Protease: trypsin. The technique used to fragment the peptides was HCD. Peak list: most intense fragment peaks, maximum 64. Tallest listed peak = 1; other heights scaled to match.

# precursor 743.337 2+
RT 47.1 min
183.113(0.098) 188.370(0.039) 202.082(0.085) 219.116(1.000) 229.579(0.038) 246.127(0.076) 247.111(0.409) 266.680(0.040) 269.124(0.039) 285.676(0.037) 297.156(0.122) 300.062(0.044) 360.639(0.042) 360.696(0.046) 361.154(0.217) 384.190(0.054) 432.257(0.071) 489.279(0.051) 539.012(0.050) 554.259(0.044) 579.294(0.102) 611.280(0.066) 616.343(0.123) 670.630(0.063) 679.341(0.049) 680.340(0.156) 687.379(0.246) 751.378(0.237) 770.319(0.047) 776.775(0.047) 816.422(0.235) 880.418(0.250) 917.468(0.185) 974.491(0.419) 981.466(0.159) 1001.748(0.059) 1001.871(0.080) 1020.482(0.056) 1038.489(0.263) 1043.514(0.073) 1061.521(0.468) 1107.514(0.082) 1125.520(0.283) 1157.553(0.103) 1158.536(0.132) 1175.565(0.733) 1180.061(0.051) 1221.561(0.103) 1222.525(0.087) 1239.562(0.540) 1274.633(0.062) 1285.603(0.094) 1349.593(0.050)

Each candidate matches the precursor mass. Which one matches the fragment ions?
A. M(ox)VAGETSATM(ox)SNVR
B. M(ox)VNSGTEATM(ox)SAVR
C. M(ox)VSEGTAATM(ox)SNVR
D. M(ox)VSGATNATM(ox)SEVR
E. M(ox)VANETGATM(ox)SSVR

B, sequence M(ox)VNSGTEATM(ox)SAVR.

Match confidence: firm
Peaks accounted for:
ion	m/z
b2-CH4SO	183.113
internal-NS	202.082
a2	219.116
b2	247.111
b3-CH4SO	297.156
b3	361.154
b4-CH4SO	384.190
y4	432.257
y11-H2O++	554.259
y5	579.294
y12-H2O++	611.280
y6-CH4SO	616.343
y6	680.340
y7-CH4SO	687.379
y7	751.378
y8-CH4SO	816.422
y8	880.418
y9-CH4SO	917.468
y10-CH4SO	974.491
y9	981.466
y10-H2O	1020.482
y10	1038.489
y11-CH4SO	1061.521
y11-H2O	1107.514
y11	1125.520
y12-CH4SO	1175.565
y12-H2O	1221.561
y12	1239.562
y13-CH4SO	1274.633